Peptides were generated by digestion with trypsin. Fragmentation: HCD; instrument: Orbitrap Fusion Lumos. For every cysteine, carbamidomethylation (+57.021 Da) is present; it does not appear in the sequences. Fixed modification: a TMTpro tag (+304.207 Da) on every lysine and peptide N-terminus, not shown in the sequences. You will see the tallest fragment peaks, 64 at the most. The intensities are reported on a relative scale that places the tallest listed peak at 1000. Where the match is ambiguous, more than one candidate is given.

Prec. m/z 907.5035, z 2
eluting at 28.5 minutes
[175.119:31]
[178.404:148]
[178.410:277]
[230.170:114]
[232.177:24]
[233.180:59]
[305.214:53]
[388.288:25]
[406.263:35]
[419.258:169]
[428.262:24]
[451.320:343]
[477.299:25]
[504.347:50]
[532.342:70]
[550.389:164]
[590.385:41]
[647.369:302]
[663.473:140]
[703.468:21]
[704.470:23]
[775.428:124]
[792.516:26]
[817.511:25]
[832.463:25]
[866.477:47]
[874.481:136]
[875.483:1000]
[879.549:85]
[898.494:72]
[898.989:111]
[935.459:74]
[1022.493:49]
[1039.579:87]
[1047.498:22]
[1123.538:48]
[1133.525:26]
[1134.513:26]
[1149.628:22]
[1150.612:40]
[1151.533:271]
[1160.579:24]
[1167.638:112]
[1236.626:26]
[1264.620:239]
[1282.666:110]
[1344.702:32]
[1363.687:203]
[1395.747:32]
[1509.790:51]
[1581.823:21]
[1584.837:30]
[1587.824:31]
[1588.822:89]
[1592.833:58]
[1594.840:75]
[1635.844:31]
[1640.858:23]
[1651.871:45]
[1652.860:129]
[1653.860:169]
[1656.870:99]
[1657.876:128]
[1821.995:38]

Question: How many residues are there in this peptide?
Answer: A total of 10 residues.

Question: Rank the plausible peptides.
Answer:
#1 NIDQCSEIVK: 99%

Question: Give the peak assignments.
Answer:
* 305.21 = whole tag
* 419.26 = b1
* 451.32 = y1
* 504.35 = a2
* 532.34 = b2
* 550.39 = y2
* 647.37 = b3
* 663.47 = y3
* 775.43 = b4
* 792.52 = y4
* 879.55 = y5
* 898.49 = parent-H2O 2+
* 898.99 = parent-NH3 2+
* 935.46 = b5
* 1022.49 = b6
* 1039.58 = y6
* 1123.54 = a7
* 1133.53 = b7-H2O
* 1134.51 = b7-NH3
* 1149.63 = y7-H2O
* 1150.61 = y7-NH3
* 1151.53 = b7
* 1167.64 = y7
* 1236.63 = a8
* 1264.62 = b8
* 1282.67 = y8
* 1363.69 = b9
* 1395.75 = y9

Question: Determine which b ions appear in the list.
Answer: b1, b2, b3, b4, b5, b6, b7, b8 and b9.

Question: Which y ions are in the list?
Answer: y1, y2, y3, y4, y5, y6, y7, y8 and y9.

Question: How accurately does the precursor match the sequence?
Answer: The error is +1.3 ppm, given a calculated m/z of 907.5023.